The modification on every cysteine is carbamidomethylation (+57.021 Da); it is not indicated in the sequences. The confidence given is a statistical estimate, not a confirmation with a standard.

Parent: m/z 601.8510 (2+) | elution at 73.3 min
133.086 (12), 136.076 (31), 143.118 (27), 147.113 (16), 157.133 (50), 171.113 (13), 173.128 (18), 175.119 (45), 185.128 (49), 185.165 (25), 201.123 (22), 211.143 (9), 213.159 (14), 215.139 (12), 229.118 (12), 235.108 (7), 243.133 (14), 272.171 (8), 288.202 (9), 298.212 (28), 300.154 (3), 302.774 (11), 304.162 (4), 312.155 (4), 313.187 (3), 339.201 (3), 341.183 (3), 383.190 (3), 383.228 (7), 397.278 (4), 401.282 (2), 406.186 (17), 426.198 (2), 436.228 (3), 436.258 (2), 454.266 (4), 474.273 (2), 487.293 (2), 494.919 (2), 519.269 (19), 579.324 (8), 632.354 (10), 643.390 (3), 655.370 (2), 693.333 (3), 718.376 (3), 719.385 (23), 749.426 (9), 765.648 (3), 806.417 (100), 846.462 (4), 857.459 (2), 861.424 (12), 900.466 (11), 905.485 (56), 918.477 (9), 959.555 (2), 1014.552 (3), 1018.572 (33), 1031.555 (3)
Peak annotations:
a2 157.133
int. SL-CO 173.128
y1 175.119
b2 185.128
int. LV-CO 185.165
int. SL 201.123
int. LV 213.159
b3 298.212
b4 397.278
y3 406.186
y4 519.269
y5 632.354
y6 719.385
y7 806.417
y8 905.485
y9 1018.572
Likeliest peptide: AILVSSLLACR (very strong)
Molecular formula: C52H95N15O15S
Monoisotopic mass: 1201.6853 Da
Bond coverage: 8 of 10
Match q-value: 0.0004
Order not shown by the fragments: A1-I2, A9-C10

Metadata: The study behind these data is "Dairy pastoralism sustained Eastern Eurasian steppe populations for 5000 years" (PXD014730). Ancient dental calculus from individuals at archaeological sites in the Eastern Eurasian steppe was analysed by shotgun proteomics to detect dietary milk proteins. The aim was to date the onset of ruminant and horse dairying across about 5000 years. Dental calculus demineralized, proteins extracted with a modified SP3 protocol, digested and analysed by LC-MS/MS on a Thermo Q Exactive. Experimental condition: organism: Homo sapiens (ancient); material: dental calculus; extract: demineralized, SP3 protein extraction. Enzyme: trypsin. Instrument | Q Exactive.